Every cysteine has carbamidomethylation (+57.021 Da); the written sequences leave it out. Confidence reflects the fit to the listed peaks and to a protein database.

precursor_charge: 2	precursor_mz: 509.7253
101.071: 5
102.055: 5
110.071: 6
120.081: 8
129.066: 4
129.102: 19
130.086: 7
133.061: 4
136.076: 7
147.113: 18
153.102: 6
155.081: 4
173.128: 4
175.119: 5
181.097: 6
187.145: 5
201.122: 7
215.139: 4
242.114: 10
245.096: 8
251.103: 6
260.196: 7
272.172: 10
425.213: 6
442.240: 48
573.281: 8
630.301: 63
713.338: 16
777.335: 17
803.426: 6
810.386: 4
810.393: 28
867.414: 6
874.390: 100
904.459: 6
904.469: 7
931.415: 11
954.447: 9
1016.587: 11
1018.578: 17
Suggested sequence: SGPM[Oxidation]GMP[Oxidation]GPR
Chance of being right: 90%
Close rivals: SGPM[Oxidation]GM[Oxidation]PGPR (confidence 5%)
Formula: C40H67N13O14S2
Monoisotopic mass: 1017.4372 Da
Matched intensity: 64%
Organism: Danio rerio
Residues whose order the peaks leave open: P7-G8
Peaks accounted for, taking the likeliest candidate: 155.08 GP internal, 175.12 y(1), 242.11 b(3), 245.10 PM[Oxidation] internal, 272.17 y(2), 425.21 y(4)-NH3, 442.24 y(4), 573.28 y(5), 630.30 y(6), 713.34 y(7)-CH4SO, 777.34 y(7), 810.39 y(8)-CH4SO, 867.41 y(9)-CH4SO, 874.39 y(8), 931.42 y(9)

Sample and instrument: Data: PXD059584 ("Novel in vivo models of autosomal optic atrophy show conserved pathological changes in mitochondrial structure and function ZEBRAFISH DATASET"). The sample was obtained from Danio rerio. Sample details: material: larval heads. enzyme=trypsin. Instrument for these spectra: Q Exactive. Multiply charged fragments may be listed at their singly charged m/z, since the data were charge-deconvoluted.